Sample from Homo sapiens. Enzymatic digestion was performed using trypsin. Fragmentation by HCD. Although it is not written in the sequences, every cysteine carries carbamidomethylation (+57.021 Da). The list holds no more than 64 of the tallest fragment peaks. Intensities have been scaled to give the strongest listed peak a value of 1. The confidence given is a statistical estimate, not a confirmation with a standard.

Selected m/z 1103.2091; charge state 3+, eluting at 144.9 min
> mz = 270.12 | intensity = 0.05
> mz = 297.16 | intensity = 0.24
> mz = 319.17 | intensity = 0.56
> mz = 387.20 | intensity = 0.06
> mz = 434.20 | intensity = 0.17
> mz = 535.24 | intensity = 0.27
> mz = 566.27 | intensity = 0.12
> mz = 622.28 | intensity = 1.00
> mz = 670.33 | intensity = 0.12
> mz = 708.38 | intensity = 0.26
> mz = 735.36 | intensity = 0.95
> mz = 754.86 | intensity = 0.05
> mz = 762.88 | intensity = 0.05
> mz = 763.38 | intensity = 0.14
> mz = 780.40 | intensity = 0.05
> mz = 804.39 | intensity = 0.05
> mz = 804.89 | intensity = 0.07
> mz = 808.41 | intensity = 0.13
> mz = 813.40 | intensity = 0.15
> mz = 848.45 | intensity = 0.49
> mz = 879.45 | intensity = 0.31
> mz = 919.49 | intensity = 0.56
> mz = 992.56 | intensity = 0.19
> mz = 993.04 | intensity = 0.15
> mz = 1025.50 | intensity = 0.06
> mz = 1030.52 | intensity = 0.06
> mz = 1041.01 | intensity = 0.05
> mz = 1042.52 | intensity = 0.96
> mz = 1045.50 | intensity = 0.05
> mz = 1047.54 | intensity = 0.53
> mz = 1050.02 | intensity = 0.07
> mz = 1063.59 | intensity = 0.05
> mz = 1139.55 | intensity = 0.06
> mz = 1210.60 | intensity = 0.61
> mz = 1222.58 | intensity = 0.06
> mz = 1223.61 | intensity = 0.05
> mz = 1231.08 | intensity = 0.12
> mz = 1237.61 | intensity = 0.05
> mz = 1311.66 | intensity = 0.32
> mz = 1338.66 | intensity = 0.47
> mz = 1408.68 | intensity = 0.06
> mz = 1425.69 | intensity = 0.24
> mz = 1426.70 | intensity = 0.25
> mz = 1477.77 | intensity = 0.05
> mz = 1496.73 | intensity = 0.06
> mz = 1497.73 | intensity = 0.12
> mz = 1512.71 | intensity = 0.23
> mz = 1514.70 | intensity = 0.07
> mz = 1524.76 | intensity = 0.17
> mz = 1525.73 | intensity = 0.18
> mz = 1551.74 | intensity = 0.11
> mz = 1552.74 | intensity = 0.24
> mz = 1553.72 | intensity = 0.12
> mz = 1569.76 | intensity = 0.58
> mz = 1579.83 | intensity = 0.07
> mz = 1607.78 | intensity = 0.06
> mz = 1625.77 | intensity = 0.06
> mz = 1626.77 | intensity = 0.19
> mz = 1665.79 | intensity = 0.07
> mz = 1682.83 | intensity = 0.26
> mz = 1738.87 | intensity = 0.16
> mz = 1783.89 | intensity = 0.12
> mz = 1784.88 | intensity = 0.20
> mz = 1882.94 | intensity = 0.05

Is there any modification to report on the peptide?
No, there is none to report.

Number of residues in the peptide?
30 residues.

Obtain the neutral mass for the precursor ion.
3306.605 Da, which is the difference m/z − 1.00728 multiplied by 3.

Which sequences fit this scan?
VTWVNAHAYPAQWTLGSNTYQAILSTDGSR
Match confidence: 0.99

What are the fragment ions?
297.16 int PAQ | 319.17 y(3)+ | 387.20 b(3)+ | 434.20 y(4)+ | 535.24 y(5)+ | 622.28 y(6)+ | 735.36 y(7)+ | 762.88 b(13)++ | 804.39 b(14)-H2O++ | 804.89 b(14)-NH3++ | 808.41 b(7)+ | 813.40 b(14)++ | 848.45 y(8)+ | 879.45 b(8)+ | 919.49 y(9)+ | 1030.52 y(10)-NH3+ | 1041.01 b(19)-NH3++ | 1042.52 b(9)+ | 1047.54 y(10)+ | 1139.55 b(10)+ | 1210.60 b(11)+ | 1311.66 y(12)+ | 1338.66 b(12)+ | 1408.68 y(13)-NH3+ | 1425.69 y(13)+ | 1426.70 y(13)+ 13C | 1524.76 b(13)+ | 1551.74 y(15)-H2O+ | 1552.74 y(15)-NH3+ | 1569.76 y(15)+ | 1607.78 b(14)-H2O+ | 1682.83 y(16)+ | 1738.87 b(15)+ | 1783.89 y(17)+ | 1784.88 y(17)+ 13C | 1882.94 b(17)+

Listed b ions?
b3, b7, b8, b9, b10, b11, b12, b13, b14, b15 and b17.

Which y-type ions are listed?
y3, y4, y5, y6, y7, y8, y9, y10, y12, y13, y15, y16 and y17.

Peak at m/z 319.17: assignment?
The peak at m/z 319.17 is assigned to y(3)+, which represents the last 3 residues (GSR), charge 1+.

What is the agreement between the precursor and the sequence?
Error in ppm: -0.1 (calculated m/z 1103.2092).